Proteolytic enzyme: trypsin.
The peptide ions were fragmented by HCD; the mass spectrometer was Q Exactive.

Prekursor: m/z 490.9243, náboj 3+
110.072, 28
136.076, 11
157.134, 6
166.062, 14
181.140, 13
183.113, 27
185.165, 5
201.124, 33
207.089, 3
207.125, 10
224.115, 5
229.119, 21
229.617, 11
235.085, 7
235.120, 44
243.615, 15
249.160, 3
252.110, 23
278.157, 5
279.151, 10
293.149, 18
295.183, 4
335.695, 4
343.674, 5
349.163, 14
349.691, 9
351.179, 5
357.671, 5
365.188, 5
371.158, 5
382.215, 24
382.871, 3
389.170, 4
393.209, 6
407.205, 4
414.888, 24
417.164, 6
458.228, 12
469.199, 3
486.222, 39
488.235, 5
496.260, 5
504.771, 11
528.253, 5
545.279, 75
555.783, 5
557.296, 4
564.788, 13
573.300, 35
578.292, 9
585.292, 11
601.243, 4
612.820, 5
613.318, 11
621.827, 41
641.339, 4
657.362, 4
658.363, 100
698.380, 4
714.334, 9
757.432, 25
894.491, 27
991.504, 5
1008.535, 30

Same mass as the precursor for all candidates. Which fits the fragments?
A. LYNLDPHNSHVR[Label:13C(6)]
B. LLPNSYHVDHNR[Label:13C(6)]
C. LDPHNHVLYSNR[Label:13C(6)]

The peptide is LDPHNHVLYSNR[Label:13C(6)] (C). Totals of matched b and y ions: 1 for A, 2 for B and 15 for C.

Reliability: 0.99
Ions assigned: 181.140 is y1, 295.183 is y2, 382.215 is y3, 545.279 is y4, 658.363 is y5, 757.432 is y6, 894.491 is y7, 1008.535 is y8, 504.771 is y8²⁺, 573.300 is y9²⁺, 621.827 is y10²⁺, 414.888 is y10³⁺, 229.119 is b2, 714.334 is b6, 357.671 is b6²⁺, 407.205 is b7²⁺, 278.157 is y2-NH3, 365.188 is y3-NH3, 528.253 is y4-NH3, 641.339 is y5-NH3, 991.504 is y8-NH3, 496.260 is y8-NH3²⁺, 564.788 is y9-NH3²⁺, 612.820 is y10-H2O²⁺, 613.318 is y10-NH3²⁺, 201.124 is a2, 207.125 is internal PH-CO, 224.115 is internal HN-CO, 235.120 is internal PH, 252.110 is internal HN, 349.163 is internal PHN, 351.179 is internal NHV, 389.170 is internal HNH, 486.222 is internal PHNH, 488.235 is internal HNHV, 585.292 is internal PHNHV, 698.380 is internal PHNHVL, 110.072 is imm. H, 136.076 is imm. Y